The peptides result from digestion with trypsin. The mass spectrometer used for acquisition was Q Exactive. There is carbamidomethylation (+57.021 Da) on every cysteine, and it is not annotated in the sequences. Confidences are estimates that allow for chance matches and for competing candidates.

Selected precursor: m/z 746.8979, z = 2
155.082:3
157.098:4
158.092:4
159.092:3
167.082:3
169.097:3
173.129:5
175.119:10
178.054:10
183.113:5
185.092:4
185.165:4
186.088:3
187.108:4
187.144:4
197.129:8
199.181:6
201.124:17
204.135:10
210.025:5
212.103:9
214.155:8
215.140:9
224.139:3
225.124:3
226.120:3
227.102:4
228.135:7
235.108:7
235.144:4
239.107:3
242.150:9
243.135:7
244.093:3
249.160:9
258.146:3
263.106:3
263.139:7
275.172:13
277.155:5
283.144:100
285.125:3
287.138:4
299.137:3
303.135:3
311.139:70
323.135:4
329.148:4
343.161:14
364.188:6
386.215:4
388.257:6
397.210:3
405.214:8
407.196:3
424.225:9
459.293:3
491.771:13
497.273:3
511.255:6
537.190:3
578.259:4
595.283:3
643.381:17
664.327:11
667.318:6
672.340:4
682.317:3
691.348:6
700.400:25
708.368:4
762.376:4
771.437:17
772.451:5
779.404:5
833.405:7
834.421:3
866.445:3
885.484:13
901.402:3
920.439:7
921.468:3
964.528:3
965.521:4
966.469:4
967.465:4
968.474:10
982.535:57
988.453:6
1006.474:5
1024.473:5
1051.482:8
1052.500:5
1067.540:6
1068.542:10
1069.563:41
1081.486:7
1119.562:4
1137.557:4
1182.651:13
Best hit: FYLSPNAGPSALAGK
P(correct): 99%
Modifications: none; Elemental formula: C69H105N17O20; Calculated monoisotopic mass: 1491.7722 Da; Error: +6.1 ppm; Explained intensity: 61%; Backbone bonds with an ion: 11 of 14; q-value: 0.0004; Neutral mass: 1491.781 Da; Order taken from the database: F1-Y2, P9-S10, G14-K15
Explained peaks:
y2 204.135
y3 275.172
y4 388.257
y5 459.293
y7 643.381
y8 700.400
y9 771.437
y10 885.484
y11 982.535
y11^2+ 491.771
y12 1069.563
y13 1182.651
b2 311.139
b3 424.225
b4 511.255
y2-17 187.108
y3-17 258.146
y11-18 964.528
a2 283.144
internal-GP 155.082
internal-SP-28 157.098
internal-NA-28 158.092
internal-SP-18 167.082
internal-LS-28 173.129
internal-LS-18 183.113
internal-SP 185.092
internal-NA 186.088
internal-LS 201.124
internal-PN 212.103
internal-AGP 226.120
internal-LAG 242.150
internal-YL-28 249.160
internal-YL 277.155
internal-SPN 299.137
internal-YLS 364.188
internal-PSALAG 497.273